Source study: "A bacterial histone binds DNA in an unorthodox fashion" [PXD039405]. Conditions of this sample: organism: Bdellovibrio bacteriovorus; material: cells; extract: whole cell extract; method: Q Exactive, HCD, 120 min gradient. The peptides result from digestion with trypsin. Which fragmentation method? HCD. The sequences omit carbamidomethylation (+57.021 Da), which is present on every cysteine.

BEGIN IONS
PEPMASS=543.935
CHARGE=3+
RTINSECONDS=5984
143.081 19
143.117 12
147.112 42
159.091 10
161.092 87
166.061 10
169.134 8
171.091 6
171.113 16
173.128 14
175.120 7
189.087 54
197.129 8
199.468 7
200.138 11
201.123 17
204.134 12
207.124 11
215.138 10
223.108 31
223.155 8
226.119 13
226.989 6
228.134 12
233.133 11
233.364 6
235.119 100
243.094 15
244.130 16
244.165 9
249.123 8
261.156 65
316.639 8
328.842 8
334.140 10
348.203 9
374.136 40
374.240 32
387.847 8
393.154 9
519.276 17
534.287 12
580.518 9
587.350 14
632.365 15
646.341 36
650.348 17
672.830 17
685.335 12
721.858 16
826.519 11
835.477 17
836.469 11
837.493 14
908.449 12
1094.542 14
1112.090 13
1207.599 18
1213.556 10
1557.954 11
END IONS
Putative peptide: TSPHLWEEEFLNK
Reliability: 99%
Chemical formula: C75H108N18O23 | Matched intensity: 36% | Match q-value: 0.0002 | Residues whose order the peaks leave open: T1-S2, L5-W6, E9-F10
Annotation: 147.112 [y1] | 159.091 [imm. W] | 161.092 [a2] | 189.087 [b2] | 244.130 [y2-NH3] | 261.156 [y2] | 348.203 [PHL internal] | 374.240 [y3] | 650.348 [y5] | 672.830 [y10 2+] | 685.335 [b11 2+] | 908.449 [y7] | 1207.599 [y9]